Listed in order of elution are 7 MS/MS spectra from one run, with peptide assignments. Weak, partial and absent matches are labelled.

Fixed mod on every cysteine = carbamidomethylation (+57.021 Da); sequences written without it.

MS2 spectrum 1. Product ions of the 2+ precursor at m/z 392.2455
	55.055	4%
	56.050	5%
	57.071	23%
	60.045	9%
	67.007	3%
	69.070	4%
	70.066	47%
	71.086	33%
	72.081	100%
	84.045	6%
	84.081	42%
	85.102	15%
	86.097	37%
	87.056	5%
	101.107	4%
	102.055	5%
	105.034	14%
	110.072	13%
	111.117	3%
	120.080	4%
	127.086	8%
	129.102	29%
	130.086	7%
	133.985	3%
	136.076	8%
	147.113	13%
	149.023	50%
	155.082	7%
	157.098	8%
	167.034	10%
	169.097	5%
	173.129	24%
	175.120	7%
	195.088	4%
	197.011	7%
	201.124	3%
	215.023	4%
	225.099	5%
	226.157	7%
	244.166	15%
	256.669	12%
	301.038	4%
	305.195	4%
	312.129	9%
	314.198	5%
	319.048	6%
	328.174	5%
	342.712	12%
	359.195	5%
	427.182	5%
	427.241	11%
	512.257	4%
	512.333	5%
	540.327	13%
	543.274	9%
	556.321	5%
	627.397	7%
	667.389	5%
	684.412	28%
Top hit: VGNRLPK
P(correct): 0.95
Intensity explained: 54% | Bond coverage: 5 of 6 | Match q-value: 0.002 | Precursor neutral mass: 782.476 Da
Fragment ions:
	55.055	4% n/a
	56.050	5% n/a
	57.071	23% n/a
	60.045	9% n/a
	67.007	3% n/a
	69.070	4% n/a
	70.066	47% immonium P
	71.086	33% n/a
	72.081	100% immonium V
	84.045	6% n/a
	84.081	42% immonium K-NH3
	85.102	15% n/a
	86.097	37% immonium L/I
	87.056	5% immonium N
	101.107	4% immonium K
	102.055	5% n/a
	105.034	14% n/a
	110.072	13% n/a
	111.117	3% n/a
	120.080	4% n/a
	127.086	8% n/a
	129.102	29% a2
	130.086	7% y1-NH3
	133.985	3% n/a
	136.076	8% n/a
	147.113	13% y1
	149.023	50% n/a
	155.082	7% n/a
	157.098	8% b2
	167.034	10% n/a
	169.097	5% n/a
	173.129	24% n/a
	175.120	7% n/a
	195.088	4% n/a
	197.011	7% n/a
	201.124	3% n/a
	215.023	4% n/a
	225.099	5% n/a
	226.157	7% y2-H2O
	244.166	15% y2
	256.669	12% n/a
	301.038	4% n/a
	305.195	4% n/a
	312.129	9% n/a
	314.198	5% y5++
	319.048	6% n/a
	328.174	5% internal GNR
	342.712	12% y6++
	359.195	5% n/a
	427.182	5% n/a
	427.241	11% b4
	512.257	4% n/a
	512.333	5% a5
	540.327	13% b5
	543.274	9% n/a
	556.321	5% n/a
	627.397	7% y5
	667.389	5% y6-NH3
	684.412	28% y6

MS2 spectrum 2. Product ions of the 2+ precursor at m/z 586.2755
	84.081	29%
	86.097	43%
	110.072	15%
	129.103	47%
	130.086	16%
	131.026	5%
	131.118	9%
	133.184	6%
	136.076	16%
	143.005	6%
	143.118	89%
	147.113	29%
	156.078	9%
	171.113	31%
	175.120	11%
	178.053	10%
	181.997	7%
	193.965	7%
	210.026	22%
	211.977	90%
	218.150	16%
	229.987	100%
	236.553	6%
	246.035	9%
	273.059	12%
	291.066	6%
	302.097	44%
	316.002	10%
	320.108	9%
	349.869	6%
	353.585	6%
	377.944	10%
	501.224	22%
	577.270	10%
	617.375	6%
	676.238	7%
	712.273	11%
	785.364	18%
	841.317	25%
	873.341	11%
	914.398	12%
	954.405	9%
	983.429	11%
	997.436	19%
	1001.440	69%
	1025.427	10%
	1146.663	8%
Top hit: AVSETSDELAK with a sodium ion in place of a proton (+21.982 Da); the site is not settled
P(correct): 0.90
Precursor neutral mass: 1170.536 Da
Fragment ions:
	84.081	29% immonium K-NH3
	86.097	43% immonium L/I
	110.072	15% n/a
	129.103	47% y1-H2O
	130.086	16% y1-NH3
	131.026	5% n/a
	131.118	9% n/a
	133.184	6% n/a
	136.076	16% n/a
	143.005	6% n/a
	143.118	89% a2
	147.113	29% y1
	156.078	9% n/a
	171.113	31% b2
	175.120	11% n/a
	178.053	10% n/a
	181.997	7% n/a
	193.965	7% n/a
	210.026	22% n/a
	211.977	90% n/a
	218.150	16% y2
	229.987	100% n/a
	236.553	6% n/a
	246.035	9% n/a
	273.059	12% n/a
	291.066	6% n/a
	302.097	44% n/a
	316.002	10% n/a
	320.108	9% n/a
	349.869	6% n/a
	353.585	6% n/a
	377.944	10% n/a
	501.224	22% y9++
	577.270	10% p-H2O++
	617.375	6% n/a
	676.238	7% n/a
	712.273	11% b7
	785.364	18% y7
	841.317	25% b8
	873.341	11% n/a
	914.398	12% y8
	954.405	9% b9
	983.429	11% y9-H2O
	997.436	19% n/a
	1001.440	69% y9
	1025.427	10% b10
	1146.663	8% n/a

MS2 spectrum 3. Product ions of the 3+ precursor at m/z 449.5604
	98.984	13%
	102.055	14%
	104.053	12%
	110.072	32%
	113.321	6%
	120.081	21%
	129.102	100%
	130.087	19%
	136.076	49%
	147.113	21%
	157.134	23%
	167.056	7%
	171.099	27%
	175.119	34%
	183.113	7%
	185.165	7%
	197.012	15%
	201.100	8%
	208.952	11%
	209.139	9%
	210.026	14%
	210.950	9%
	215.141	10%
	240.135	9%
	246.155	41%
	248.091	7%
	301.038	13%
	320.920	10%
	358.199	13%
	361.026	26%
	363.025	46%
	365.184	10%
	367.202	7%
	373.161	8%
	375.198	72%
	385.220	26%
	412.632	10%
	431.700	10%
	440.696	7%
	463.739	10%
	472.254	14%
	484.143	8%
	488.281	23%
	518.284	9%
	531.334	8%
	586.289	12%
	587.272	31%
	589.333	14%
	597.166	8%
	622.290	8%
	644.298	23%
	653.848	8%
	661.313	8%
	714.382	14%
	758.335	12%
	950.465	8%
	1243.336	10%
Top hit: RLDSN(deam)GNTIEAR
P(correct): 0.95
Intensity explained: 31% | Bond coverage: 9 of 11 | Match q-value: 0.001 | Precursor neutral mass: 1345.659 Da
Fragment ions:
	98.984	13% n/a
	102.055	14% immonium E
	104.053	12% n/a
	110.072	32% n/a
	113.321	6% n/a
	120.081	21% n/a
	129.102	100% n/a
	130.087	19% n/a
	136.076	49% n/a
	147.113	21% n/a
	157.134	23% n/a
	167.056	7% n/a
	171.099	27% n/a
	175.119	34% y1
	183.113	7% n/a
	185.165	7% n/a
	197.012	15% n/a
	201.100	8% n/a
	208.952	11% n/a
	209.139	9% n/a
	210.026	14% n/a
	210.950	9% n/a
	215.141	10% n/a
	240.135	9% n/a
	246.155	41% y2
	248.091	7% n/a
	301.038	13% n/a
	320.920	10% n/a
	358.199	13% n/a
	361.026	26% n/a
	363.025	46% n/a
	365.184	10% n/a
	367.202	7% b3-H2O
	373.161	8% n/a
	375.198	72% y3
	385.220	26% b3
	412.632	10% n/a
	431.700	10% n/a
	440.696	7% n/a
	463.739	10% n/a
	472.254	14% b4
	484.143	8% n/a
	488.281	23% y4
	518.284	9% n/a
	531.334	8% n/a
	586.289	12% n/a
	587.272	31% b5
	589.333	14% y5
	597.166	8% n/a
	622.290	8% n/a
	644.298	23% b6
	653.848	8% n/a
	661.313	8% n/a
	714.382	14% n/a
	758.335	12% b7
	950.465	8% n/a
	1243.336	10% n/a

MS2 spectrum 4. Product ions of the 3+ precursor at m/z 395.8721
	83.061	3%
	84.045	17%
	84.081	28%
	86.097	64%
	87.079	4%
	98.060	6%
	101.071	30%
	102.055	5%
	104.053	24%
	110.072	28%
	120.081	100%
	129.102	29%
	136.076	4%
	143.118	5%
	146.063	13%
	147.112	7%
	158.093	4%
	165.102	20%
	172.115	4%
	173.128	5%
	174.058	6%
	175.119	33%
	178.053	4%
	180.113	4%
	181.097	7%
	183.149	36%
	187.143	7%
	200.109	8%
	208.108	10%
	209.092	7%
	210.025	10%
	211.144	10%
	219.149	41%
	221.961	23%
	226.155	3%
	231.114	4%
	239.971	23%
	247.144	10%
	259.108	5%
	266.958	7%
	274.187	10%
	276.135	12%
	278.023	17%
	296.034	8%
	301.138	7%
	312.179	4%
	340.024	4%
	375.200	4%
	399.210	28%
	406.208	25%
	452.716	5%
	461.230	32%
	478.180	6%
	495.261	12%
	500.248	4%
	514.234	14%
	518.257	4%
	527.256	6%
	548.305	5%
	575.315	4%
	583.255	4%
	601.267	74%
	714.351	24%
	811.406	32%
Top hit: VFQPISDSHR
P(correct): 0.99
Intensity explained: 64% | Bond coverage: 8 of 9 | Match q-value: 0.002 | Precursor neutral mass: 1184.594 Da
Fragment ions:
	83.061	3% n/a
	84.045	17% immonium Q-NH3
	84.081	28% n/a
	86.097	64% immonium L/I
	87.079	4% n/a
	98.060	6% n/a
	101.071	30% immonium Q
	102.055	5% n/a
	104.053	24% n/a
	110.072	28% immonium H
	120.081	100% immonium F
	129.102	29% n/a
	136.076	4% n/a
	143.118	5% n/a
	146.063	13% n/a
	147.112	7% n/a
	158.093	4% y1-NH3
	165.102	20% n/a
	172.115	4% n/a
	173.128	5% n/a
	174.058	6% n/a
	175.119	33% y1
	178.053	4% n/a
	180.113	4% n/a
	181.097	7% n/a
	183.149	36% internal PI-CO
	187.143	7% n/a
	200.109	8% y3++
	208.108	10% n/a
	209.092	7% n/a
	210.025	10% n/a
	211.144	10% internal PI
	219.149	41% a2
	221.961	23% n/a
	226.155	3% n/a
	231.114	4% n/a
	239.971	23% n/a
	247.144	10% b2
	259.108	5% n/a
	266.958	7% n/a
	274.187	10% n/a
	276.135	12% internal FQ
	278.023	17% n/a
	296.034	8% n/a
	301.138	7% y5++
	312.179	4% y2
	340.024	4% n/a
	375.200	4% b3
	399.210	28% y3
	406.208	25% y7++
	452.716	5% n/a
	461.230	32% y8-H2O++
	478.180	6% n/a
	495.261	12% n/a
	500.248	4% n/a
	514.234	14% y4
	518.257	4% n/a
	527.256	6% n/a
	548.305	5% n/a
	575.315	4% n/a
	583.255	4% y5-H2O
	601.267	74% y5
	714.351	24% y6
	811.406	32% y7

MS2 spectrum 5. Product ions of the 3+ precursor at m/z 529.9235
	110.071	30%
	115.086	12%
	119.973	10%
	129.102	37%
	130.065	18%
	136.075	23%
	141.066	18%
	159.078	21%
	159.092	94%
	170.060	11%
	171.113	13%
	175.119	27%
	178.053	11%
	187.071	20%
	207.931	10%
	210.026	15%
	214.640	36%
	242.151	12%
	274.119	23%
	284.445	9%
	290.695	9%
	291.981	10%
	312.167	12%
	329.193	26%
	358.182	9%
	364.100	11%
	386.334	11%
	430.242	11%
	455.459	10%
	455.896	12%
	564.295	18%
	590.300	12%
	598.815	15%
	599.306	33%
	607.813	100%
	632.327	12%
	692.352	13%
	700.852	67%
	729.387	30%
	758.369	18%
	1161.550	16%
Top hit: ADWSNRQPTTTPGR isolated at M+1
P(correct): 0.90
Intensity explained: 59% | Bond coverage: 9 of 13 | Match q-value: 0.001 | Precursor neutral mass: 1586.749 Da (M+1 peak)
Fragment ions:
	110.071	30% n/a
	115.086	12% n/a
	119.973	10% n/a
	129.102	37% n/a
	130.065	18% n/a
	136.075	23% n/a
	141.066	18% n/a
	159.078	21% a2
	159.092	94% immonium W
	170.060	11% n/a
	171.113	13% n/a
	175.119	27% y1
	178.053	11% n/a
	187.071	20% b2
	207.931	10% n/a
	210.026	15% n/a
	214.640	36% n/a
	242.151	12% n/a
	274.119	23% internal WS
	284.445	9% n/a
	290.695	9% n/a
	291.981	10% n/a
	312.167	12% y3-NH3
	329.193	26% y3
	358.182	9% internal SNR
	364.100	11% n/a
	386.334	11% n/a
	430.242	11% y4
	455.459	10% n/a
	455.896	12% n/a
	564.295	18% y10++
	590.300	12% n/a
	598.815	15% y11-H2O++
	599.306	33% y11-NH3++
	607.813	100% y11++
	632.327	12% y6
	692.352	13% n/a
	700.852	67% y12++
	729.387	30% y7
	758.369	18% y13++
	1161.550	16% n/a

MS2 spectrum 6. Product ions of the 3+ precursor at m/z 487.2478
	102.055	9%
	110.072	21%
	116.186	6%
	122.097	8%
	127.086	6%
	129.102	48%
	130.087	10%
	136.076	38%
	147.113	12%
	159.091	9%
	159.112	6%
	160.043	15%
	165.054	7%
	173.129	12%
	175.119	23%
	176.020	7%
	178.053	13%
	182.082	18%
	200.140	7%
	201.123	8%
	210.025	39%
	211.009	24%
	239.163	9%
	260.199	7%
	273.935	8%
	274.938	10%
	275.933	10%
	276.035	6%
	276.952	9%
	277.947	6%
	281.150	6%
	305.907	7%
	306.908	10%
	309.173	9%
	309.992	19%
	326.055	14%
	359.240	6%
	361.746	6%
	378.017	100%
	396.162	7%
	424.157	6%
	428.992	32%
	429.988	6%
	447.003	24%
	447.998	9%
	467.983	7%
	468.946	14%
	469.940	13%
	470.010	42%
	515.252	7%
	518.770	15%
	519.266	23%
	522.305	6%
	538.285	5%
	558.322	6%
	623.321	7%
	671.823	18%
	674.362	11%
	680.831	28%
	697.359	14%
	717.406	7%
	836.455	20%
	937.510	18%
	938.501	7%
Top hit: VN(deam)GGGHTSQVYAIR
P(correct): 0.70
Not ruled out: something unlisted, probability 0.30
Precursor neutral mass: 1458.722 Da
Fragment ions:
	102.055	9% n/a
	110.072	21% immonium H
	116.186	6% n/a
	122.097	8% n/a
	127.086	6% n/a
	129.102	48% n/a
	130.087	10% n/a
	136.076	38% immonium Y
	147.113	12% n/a
	159.091	9% n/a
	159.112	6% n/a
	160.043	15% n/a
	165.054	7% n/a
	173.129	12% n/a
	175.119	23% y1
	176.020	7% n/a
	178.053	13% n/a
	182.082	18% n/a
	200.140	7% n/a
	201.123	8% n/a
	210.025	39% n/a
	211.009	24% n/a
	239.163	9% n/a
	260.199	7% n/a
	273.935	8% n/a
	274.938	10% n/a
	275.933	10% n/a
	276.035	6% n/a
	276.952	9% n/a
	277.947	6% n/a
	281.150	6% n/a
	305.907	7% n/a
	306.908	10% n/a
	309.173	9% n/a
	309.992	19% n/a
	326.055	14% n/a
	359.240	6% y3
	361.746	6% n/a
	378.017	100% n/a
	396.162	7% n/a
	424.157	6% n/a
	428.992	32% n/a
	429.988	6% n/a
	447.003	24% n/a
	447.998	9% n/a
	467.983	7% n/a
	468.946	14% n/a
	469.940	13% n/a
	470.010	42% n/a
	515.252	7% n/a
	518.770	15% n/a
	519.266	23% n/a
	522.305	6% y4
	538.285	5% n/a
	558.322	6% n/a
	623.321	7% y12++
	671.823	18% y13-H2O++
	674.362	11% n/a
	680.831	28% y13++
	697.359	14% n/a
	717.406	7% n/a
	836.455	20% y7
	937.510	18% y8
	938.501	7% n/a

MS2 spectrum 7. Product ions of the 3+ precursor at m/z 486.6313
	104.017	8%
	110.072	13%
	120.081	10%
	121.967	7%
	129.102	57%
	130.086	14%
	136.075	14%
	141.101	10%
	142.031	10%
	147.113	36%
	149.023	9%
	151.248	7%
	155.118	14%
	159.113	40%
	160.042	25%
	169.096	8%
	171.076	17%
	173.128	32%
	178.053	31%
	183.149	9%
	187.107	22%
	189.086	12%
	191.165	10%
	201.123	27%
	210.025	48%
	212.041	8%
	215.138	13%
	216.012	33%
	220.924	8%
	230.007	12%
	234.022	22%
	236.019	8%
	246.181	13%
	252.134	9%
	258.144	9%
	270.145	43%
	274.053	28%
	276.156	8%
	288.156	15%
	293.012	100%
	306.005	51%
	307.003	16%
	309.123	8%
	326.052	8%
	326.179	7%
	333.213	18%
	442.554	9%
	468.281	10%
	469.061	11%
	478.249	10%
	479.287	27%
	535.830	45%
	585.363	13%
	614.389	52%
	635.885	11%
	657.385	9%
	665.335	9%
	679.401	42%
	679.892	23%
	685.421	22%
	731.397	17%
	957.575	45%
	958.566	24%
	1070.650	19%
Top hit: VSTVLGSKAPALSVK isolated at M+1
P(correct): 0.99
Intensity explained: 43% | Bond coverage: 10 of 14 | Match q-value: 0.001 | Precursor neutral mass: 1456.872 Da (M+1 peak)
Fragment ions:
	104.017	8% n/a
	110.072	13% n/a
	120.081	10% n/a
	121.967	7% n/a
	129.102	57% y1-H2O
	130.086	14% y1-NH3
	136.075	14% n/a
	141.101	10% n/a
	142.031	10% n/a
	147.113	36% y1
	149.023	9% n/a
	151.248	7% n/a
	155.118	14% n/a
	159.113	40% a2
	160.042	25% n/a
	169.096	8% b2-H2O
	171.076	17% n/a
	173.128	32% n/a
	178.053	31% n/a
	183.149	9% n/a
	187.107	22% b2
	189.086	12% n/a
	191.165	10% n/a
	201.123	27% n/a
	210.025	48% n/a
	212.041	8% n/a
	215.138	13% y4-NH3++
	216.012	33% n/a
	220.924	8% n/a
	230.007	12% n/a
	234.022	22% n/a
	236.019	8% n/a
	246.181	13% y2
	252.134	9% n/a
	258.144	9% internal LGS
	270.145	43% b3-H2O
	274.053	28% n/a
	276.156	8% n/a
	288.156	15% b3
	293.012	100% n/a
	306.005	51% n/a
	307.003	16% n/a
	309.123	8% n/a
	326.052	8% n/a
	326.179	7% n/a
	333.213	18% y3
	442.554	9% n/a
	468.281	10% internal PALSV
	469.061	11% n/a
	478.249	10% n/a
	479.287	27% y10++
	535.830	45% y11++
	585.363	13% y12++
	614.389	52% y6
	635.885	11% y13++
	657.385	9% n/a
	665.335	9% n/a
	679.401	42% y14++
	679.892	23% n/a
	685.421	22% y7
	731.397	17% n/a
	957.575	45% y10
	958.566	24% n/a
	1070.650	19% y11

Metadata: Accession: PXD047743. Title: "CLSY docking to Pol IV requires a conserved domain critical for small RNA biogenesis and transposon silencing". Taxonomy: Arabidopsis thaliana. Immunoprecipitation and mass spectrometry of Pol IV complexes from Arabidopsis flowers. NRPD1-3xFLAG variants (wild type, CYC to AAA, YPMF to AAAA) were expressed in nrpd1-3 mutants to test association with CLSY proteins. Non-transgenic wild type controls were used for CLSY IPs. The sample: material: flowers, immunoprecipitated. The peptides result from digestion with trypsin. Mass spectrometer: Q Exactive.